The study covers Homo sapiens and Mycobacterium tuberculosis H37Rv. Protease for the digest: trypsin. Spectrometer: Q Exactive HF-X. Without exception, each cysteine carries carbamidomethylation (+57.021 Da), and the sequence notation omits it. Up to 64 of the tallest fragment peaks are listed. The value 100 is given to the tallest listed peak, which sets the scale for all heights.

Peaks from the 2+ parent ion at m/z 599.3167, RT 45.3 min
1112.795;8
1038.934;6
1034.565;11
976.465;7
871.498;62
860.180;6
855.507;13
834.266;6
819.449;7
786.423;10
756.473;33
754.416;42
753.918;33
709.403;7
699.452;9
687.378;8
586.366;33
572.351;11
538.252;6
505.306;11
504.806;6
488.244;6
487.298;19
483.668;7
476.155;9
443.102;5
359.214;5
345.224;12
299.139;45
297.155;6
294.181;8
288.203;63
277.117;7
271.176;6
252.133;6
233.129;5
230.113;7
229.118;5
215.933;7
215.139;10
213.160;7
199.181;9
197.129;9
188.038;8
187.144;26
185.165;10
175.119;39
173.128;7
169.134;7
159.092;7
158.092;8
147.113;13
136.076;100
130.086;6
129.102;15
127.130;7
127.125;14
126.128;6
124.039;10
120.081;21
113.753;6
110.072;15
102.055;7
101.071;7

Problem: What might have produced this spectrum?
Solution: YYDGLVAQLR (99%)

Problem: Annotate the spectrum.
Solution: 175.12 -> y1, 288.20 -> y2, 487.30 -> y4, 586.37 -> y5, 699.45 -> y6, 756.47 -> y7, 871.50 -> y8, 1034.57 -> y9, 158.09 -> y1-NH3, 271.18 -> y2-NH3, 299.14 -> a2, 185.17 -> int LV-CO, 213.16 -> int LV, 101.07 -> imm. Q, 136.08 -> imm. Y

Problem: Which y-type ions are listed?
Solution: y1, y2, y4, y5, y6, y7, y8 and y9.

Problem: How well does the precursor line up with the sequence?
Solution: The m/z calculates to 599.3168, so the error is -0.1 ppm.